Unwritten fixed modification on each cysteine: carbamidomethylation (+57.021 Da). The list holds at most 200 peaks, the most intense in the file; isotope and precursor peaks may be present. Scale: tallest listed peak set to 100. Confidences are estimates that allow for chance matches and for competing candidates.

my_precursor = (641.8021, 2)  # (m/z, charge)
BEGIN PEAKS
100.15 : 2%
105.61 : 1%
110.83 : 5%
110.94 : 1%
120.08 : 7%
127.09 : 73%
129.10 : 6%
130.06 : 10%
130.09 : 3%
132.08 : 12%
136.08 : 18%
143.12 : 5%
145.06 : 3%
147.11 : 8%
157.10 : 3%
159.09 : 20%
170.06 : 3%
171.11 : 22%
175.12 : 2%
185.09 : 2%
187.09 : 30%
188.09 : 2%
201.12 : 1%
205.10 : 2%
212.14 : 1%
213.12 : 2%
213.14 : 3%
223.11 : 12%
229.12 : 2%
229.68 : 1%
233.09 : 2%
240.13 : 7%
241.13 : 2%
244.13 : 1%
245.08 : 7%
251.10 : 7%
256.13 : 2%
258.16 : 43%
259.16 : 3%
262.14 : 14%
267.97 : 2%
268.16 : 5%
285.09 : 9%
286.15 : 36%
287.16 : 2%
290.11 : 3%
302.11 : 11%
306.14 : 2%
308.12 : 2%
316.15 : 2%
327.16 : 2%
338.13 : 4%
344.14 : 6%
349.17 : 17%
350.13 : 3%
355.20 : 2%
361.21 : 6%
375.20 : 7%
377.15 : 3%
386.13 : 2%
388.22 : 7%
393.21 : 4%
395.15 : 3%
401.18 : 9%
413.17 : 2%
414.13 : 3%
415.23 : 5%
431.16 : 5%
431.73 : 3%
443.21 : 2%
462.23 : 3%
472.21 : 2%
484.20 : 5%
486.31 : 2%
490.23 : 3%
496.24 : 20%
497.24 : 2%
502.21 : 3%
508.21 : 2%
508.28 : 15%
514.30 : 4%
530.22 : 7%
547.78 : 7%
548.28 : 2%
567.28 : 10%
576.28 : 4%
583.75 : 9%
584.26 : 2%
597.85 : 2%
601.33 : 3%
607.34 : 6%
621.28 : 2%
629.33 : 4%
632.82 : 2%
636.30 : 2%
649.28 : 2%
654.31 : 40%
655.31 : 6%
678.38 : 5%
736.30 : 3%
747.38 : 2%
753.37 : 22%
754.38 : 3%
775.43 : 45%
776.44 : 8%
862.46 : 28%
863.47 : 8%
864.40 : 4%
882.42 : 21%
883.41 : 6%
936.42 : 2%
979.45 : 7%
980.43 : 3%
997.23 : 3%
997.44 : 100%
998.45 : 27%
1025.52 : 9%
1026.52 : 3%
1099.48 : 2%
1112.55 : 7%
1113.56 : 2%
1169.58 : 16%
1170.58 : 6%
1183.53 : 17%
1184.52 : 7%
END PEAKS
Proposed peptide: VWDEVSAFSDK [0.99]
Chemical formula: C58H83N13O20
Calculated monoisotopic mass: 1281.5877 Da
Intensity explained: 48%
Stretches of unproven order: none
Identified fragments: {"997.44": "y9", "258.16": "a2", "654.31": "y6", "286.15": "b2", "998.45": "y9 13C", "753.37": "y7", "882.42": "y8", "159.09": "imm W", "496.24": "y4", "349.17": "y3", "1183.53": "y10", "262.14": "y2", "302.11": "internal-WD", "567.28": "y5", "583.75": "y10-NH3^2+", "401.18": "b3", "147.11": "y1", "245.08": "internal-DE", "530.22": "b4", "120.08": "imm F", "344.14": "internal-DEV", "129.10": "y1-H2O", "655.31": "y6 13C", "883.41": "y8 13C", "431.16": "internal-WDE", "864.40": "y8-H2O", "130.09": "y1-NH3", "259.16": "a2 13C", "350.13": "internal-FSD", "754.38": "y7 13C", "497.24": "y4 13C", "287.16": "b2 13C", "636.30": "y6-H2O", "584.26": "y10-NH3^2+ 13C", "229.12": "internal-EV", "306.14": "internal-SAF", "316.15": "internal-EVS", "244.13": "y2-H2O", "201.12": "internal-EV-CO"}

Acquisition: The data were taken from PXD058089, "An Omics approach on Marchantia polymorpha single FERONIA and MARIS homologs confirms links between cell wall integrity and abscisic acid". The sample was sourced from Marchantia polymorpha. Sample conditions: run type: fraction series; material: thallus with rhizoids; pooled conditions: Tak-1, Tak-2, Mpfer-1, Mpmri-1; extract: strong cation exchange fractionation; fraction: SCX fraction 7. Proteolysis was carried out with trypsin. Recorded with HCD fragmentation (instrument: Q Exactive Plus).